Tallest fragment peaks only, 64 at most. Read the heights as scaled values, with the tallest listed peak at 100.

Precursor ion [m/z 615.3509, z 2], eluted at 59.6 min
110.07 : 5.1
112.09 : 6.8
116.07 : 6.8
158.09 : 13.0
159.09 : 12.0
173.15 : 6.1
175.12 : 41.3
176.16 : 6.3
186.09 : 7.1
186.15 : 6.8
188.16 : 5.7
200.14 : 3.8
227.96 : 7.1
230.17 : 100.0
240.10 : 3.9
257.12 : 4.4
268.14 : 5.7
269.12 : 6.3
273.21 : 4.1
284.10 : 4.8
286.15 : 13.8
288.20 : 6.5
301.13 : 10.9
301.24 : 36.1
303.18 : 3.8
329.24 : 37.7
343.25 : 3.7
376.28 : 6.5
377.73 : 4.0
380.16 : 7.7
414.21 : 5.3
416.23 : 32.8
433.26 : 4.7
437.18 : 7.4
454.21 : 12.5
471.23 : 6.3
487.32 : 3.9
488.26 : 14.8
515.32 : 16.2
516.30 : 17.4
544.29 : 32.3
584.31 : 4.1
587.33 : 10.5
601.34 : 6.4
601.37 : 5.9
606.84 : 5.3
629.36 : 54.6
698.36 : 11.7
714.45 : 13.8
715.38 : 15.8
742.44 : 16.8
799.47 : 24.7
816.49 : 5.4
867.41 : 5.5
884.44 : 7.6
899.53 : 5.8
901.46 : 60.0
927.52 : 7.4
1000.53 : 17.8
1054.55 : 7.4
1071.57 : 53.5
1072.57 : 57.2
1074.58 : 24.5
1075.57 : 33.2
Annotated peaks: y1 at 175.12; y2 at 303.18; y4 at 488.26; y5 at 601.34; y6 at 715.38; y7 at 901.46; b1 at 329.24; b2 at 515.32; b3 at 629.36; b4 at 742.44; b5 at 799.47; b6 at 927.52; y1-NH3 at 158.09; y2-NH3 at 286.15; y3-NH3 at 414.21; y4-NH3 at 471.23; y5-NH3 at 584.31; y6-NH3 at 698.36; y7-NH3 at 884.44; a1 at 301.24; a2 at 487.32; a3 at 601.37; a4 at 714.45; a6 at 899.53; prec-NH3 2+ at 606.84; internal GQ at 186.09; internal QQ at 257.12; internal WN at 301.13; R-NH3 immonium at 112.09; W immonium at 159.09; cleaved tag at 230.17
Shortlist:
#1 [TMT6plex]-VWNLGQQR (prob. 0.99)
Mods: a TMT 6/10/11-plex tag on the N-terminus
Chemical formula: C52[13C]4H89N16[15N]O14
Theoretical neutral mass: 1228.6879 Da
Mass error: -0.6 ppm
Share of listed intensity explained: 58%
Cleavages seen: 7 of 7
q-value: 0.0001
Protein: WD repeat-containing protein 48 homolog (Uaf1, Q1LZ08)
Measured neutral mass: 1228.687 Da

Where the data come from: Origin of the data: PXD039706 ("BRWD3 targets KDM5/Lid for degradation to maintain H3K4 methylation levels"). The sample is from Drosophila melanogaster. Recorded for this sample: material: embryos; time: 18-24 h after egg laying; extract: anti-HA immunoprecipitation; mixed conditions: BRWD3-HA IP and Oregon-R control IP, 3 replicates each. Proteins were proteolysed with trypsin. Which instrument and fragmentation? Orbitrap Fusion and HCD.